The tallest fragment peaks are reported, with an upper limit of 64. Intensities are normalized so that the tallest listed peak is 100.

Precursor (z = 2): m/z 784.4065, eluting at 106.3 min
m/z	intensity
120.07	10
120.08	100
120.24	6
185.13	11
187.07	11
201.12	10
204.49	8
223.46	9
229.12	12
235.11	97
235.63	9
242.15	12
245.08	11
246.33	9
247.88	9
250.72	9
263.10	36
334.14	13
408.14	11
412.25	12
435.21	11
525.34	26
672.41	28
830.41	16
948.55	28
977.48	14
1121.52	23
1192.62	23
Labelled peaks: imm F (120.08) | a2 (235.11) | b2 (263.10) | y6 (672.41) | y8 (948.55) | y5 (525.34) | y10 (1192.62) | y4 (412.25) | int(LD) (229.12) | y2 (242.15) | int(DE) (245.08) | y1 (185.13) | int(DEY) (408.14) | int(LD-CO) (201.12)
Suggested sequence: DFLDEYIFLAVGR(+10), confident
Modifications: a heavy SILAC label on R13
Theoretical neutral mass: 1566.7958 Da
Mass error: +1.7 ppm
Share of listed intensity explained: 72%
Bond coverage: 8 of 12
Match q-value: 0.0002

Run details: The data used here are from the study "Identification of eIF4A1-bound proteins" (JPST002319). Taxonomy: Homo sapiens. Sample details: strain: HEK293; material: cells; extract: streptavidin pulldown; silac mix: light naive cells vs heavy SBP-tagged eIF4A1-expressing cells. Protease: trypsin. Tandem mass spectra were obtained on Q Exactive.